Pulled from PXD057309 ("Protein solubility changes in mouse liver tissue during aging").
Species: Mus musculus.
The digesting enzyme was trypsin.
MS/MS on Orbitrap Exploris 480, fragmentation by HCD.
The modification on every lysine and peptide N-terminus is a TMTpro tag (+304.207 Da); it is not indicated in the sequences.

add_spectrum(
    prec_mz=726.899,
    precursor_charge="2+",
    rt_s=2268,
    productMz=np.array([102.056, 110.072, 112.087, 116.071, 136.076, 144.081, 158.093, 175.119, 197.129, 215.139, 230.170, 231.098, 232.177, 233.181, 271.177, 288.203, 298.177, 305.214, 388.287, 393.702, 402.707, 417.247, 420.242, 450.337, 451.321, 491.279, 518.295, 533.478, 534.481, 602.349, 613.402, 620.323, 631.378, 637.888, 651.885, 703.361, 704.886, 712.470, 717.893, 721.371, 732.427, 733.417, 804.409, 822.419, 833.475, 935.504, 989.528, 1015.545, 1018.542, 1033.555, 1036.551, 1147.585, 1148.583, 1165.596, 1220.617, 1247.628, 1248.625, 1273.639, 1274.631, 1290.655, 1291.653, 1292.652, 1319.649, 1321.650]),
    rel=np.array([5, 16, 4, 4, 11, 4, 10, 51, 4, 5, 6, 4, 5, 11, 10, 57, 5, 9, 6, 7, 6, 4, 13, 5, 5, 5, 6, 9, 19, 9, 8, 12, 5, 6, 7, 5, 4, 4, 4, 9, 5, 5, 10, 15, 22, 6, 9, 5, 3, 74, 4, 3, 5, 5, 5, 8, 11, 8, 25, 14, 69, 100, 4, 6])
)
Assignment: DAETTLTELR
ID confidence: confident
PTMs: only the fixed ones
Molecular formula: C55[13C]7H106N14[15N]2O23
Monoisotopic mass: 1451.7792 Da
Cleavages seen: 9 of 9
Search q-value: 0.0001
Protein match: Keratin, type I cytoskeletal 18 (Krt18, P05784)
Location: 284-293
Taxon: Mus musculus
Measured neutral mass: 1451.783 Da
Interpreted peaks: 102.06 -> E immonium | 112.09 -> R-NH3 immonium | 158.09 -> y1-NH3 | 175.12 -> y1 | 197.13 -> internal-TL-H2O | 215.14 -> internal-TL | 231.10 -> internal-ET | 271.18 -> y2-NH3 | 288.20 -> y2 | 305.21 -> tag ion | 417.25 -> y3 | 420.24 -> b1 | 491.28 -> b2 | 518.30 -> y4 | 620.32 -> b3 | 631.38 -> y5 | 703.36 -> b4-H2O | 717.89 -> precursor-H2O(2+) | 721.37 -> b4 | 732.43 -> y6 | 804.41 -> b5-H2O | 822.42 -> b5 | 833.48 -> y7 | 935.50 -> b6 | 1015.55 -> y9-H2O | 1018.54 -> b7-H2O | 1033.56 -> y9 | 1036.55 -> b7 | 1147.59 -> b8-H2O | 1148.58 -> b8-H2O 13C | 1165.60 -> b8